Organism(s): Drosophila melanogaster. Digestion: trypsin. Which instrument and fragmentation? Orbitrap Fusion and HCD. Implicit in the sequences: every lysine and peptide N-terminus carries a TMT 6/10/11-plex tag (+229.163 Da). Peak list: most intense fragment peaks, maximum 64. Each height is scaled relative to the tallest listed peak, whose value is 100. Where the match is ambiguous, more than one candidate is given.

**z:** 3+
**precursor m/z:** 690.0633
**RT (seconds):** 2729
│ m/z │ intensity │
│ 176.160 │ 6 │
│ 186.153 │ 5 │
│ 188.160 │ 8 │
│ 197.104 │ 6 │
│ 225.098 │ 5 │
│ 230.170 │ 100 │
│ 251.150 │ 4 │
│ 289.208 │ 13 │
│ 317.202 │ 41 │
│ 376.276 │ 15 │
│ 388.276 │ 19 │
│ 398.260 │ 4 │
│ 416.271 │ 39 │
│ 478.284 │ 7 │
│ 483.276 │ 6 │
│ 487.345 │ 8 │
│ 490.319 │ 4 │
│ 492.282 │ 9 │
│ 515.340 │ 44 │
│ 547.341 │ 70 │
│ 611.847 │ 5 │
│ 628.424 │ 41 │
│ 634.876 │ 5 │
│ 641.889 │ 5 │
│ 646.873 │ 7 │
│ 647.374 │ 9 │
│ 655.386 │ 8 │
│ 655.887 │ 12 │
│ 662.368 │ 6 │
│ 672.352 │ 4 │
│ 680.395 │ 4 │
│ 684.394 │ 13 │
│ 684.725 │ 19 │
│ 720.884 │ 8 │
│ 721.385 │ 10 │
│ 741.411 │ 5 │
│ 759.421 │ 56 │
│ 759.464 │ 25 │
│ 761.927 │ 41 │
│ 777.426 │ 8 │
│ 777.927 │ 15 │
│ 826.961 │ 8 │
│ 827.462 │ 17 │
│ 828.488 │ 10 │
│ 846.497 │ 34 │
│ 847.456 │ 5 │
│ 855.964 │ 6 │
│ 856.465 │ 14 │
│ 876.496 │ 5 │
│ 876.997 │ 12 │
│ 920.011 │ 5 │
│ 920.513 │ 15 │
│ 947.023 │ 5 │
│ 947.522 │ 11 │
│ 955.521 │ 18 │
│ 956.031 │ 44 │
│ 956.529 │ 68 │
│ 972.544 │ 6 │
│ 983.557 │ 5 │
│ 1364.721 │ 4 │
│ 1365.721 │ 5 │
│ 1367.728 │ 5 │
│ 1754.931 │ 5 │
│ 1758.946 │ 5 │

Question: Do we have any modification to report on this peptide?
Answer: No modification to report.

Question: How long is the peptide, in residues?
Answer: A total of 15 residues.

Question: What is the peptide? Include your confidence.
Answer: SVVLMSHLGRPDGNK [secure]

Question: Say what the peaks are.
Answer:
230.170 tag ion
547.341 y3
759.421 y5
515.340 b3
317.202 b1
628.424 b4
416.271 b2
846.497 b6
759.464 b5
684.725 precursor-NH3(3+) iso1
388.276 a2
955.521 y7-NH3
777.927 y12(2+) iso1
376.276 y1
684.394 precursor-NH3(3+)
289.208 a1
655.887 b10(2+) iso1
828.488 b6-H2O
721.385 y11(2+) iso1
647.374 b10-NH3(2+) iso1
492.282 b7(2+)
777.426 y12(2+)
826.961 y13(2+)
655.386 b10(2+)
487.345 a3
720.884 y11(2+)
646.873 b10-NH3(2+)
483.276 b7-H2O(2+)
197.104 int SH-CO
662.368 y4
972.544 y7
225.098 int SH
741.411 y5-H2O
611.847 y9(2+)
876.496 y14(2+)
983.557 b7
251.150 int HL
398.260 b2-H2O
490.319 y2

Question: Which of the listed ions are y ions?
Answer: y1, y2, y3, y4, y5, y7, y9, y11, y12, y13 and y14.

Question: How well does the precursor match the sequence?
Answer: The error is +0.8 ppm relative to the theoretical m/z of 690.0628.

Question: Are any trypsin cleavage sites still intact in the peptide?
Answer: Zero.

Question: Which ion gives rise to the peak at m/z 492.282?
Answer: The annotation at m/z 492.282 is b7(2+), which stands for the first 7 residues (SVVLMSH), charge 2+.